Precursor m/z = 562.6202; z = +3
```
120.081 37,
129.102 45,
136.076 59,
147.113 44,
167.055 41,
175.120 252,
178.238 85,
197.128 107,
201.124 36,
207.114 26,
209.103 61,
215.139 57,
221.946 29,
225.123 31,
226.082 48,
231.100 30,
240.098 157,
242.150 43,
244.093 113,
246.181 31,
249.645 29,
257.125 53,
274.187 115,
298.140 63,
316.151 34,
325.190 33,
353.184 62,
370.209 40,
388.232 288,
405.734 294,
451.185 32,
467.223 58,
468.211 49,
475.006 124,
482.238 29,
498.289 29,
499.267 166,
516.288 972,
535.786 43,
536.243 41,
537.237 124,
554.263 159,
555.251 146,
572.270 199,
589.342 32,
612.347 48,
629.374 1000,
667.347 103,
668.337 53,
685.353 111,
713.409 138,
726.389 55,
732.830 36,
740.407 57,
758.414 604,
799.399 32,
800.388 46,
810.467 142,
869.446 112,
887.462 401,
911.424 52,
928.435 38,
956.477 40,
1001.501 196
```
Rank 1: QQIDSLNEELQNVR (confident, 99%)
Mods: none
Chemical formula: C69H116N22O27
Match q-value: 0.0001
Precursor neutral mass: 1684.839 Da
Labelled peaks: 629.374 (y5) | 516.288 (y4) | 758.414 (y6) | 887.462 (y7) | 388.232 (y3) | 175.120 (y1) | 572.270 (b5) | 1001.501 (y8) | 499.267 (y4-NH3) | 554.263 (b5-H2O) | 240.098 (b2-NH3) | 274.187 (y2) | 244.093 (internal NE) | 869.446 (y7-H2O) | 685.353 (b6) | 667.347 (b6-H2O) | 298.140 (internal IDS-H2O) | 353.184 (b3-NH3) | 467.223 (b4-H2O) | 740.407 (y6-H2O) | 257.125 (b2) | 468.211 (b4-NH3) | 226.082 (internal NE-H2O) | 612.347 (y5-NH3) | 242.150 (internal QI) | 370.209 (b3) | 928.435 (b8) | 201.124 (internal SL) | 316.151 (internal IDS) | 799.399 (b7)

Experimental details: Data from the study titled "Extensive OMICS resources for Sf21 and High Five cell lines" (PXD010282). The study covers Spodoptera frugiperda and Trichoplusia ni. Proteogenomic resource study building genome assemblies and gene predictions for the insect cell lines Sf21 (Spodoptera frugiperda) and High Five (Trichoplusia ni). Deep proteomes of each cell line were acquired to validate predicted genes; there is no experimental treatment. Experimental condition: strain: High Five; material: cells; extract: tryptic peptides, high pH reversed-phase prefractionated; method: MaxQuant Andromeda peak list, HCD FTMS. The enzyme used for digestion was trypsin. Fragment peaks have been charge-reduced to 1+ wherever their charge could be determined.